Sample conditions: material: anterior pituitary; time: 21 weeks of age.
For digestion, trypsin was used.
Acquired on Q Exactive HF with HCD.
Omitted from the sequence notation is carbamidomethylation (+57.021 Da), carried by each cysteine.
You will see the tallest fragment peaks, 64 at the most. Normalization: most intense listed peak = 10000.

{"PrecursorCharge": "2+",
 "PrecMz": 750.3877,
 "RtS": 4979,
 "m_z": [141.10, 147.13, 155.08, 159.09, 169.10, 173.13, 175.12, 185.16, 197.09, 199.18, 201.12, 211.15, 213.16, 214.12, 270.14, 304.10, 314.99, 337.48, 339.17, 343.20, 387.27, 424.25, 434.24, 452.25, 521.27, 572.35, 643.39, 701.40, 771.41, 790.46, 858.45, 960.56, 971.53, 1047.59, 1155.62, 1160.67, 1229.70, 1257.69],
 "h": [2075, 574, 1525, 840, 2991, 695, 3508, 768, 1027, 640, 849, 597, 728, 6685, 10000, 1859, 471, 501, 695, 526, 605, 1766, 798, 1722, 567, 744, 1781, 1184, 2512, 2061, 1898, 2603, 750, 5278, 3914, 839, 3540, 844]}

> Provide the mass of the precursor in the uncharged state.
The neutral mass is 1498.761 Da, from (m/z − 1.00728) × 2.

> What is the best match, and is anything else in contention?
VNMPSLSPAELWR, probability 99%

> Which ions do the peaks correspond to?
214.12 b2
1155.62 y10
175.12 y1
771.41 y6
858.45 y7
197.09 b2-NH3
159.09 immonium W
971.53 y8
521.27 y9-NH3²⁺

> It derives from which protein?
Probable proline--tRNA ligase, mitochondrial (PARS2, A0AAA9T877), residues 117 to 129.

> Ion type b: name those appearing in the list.
b2.

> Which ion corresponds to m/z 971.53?
m/z 971.53 is labelled y8, which refers to the last 8 residues (LSPAELWR), charge 1+.

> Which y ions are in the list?
y1, y6, y7, y8 and y10.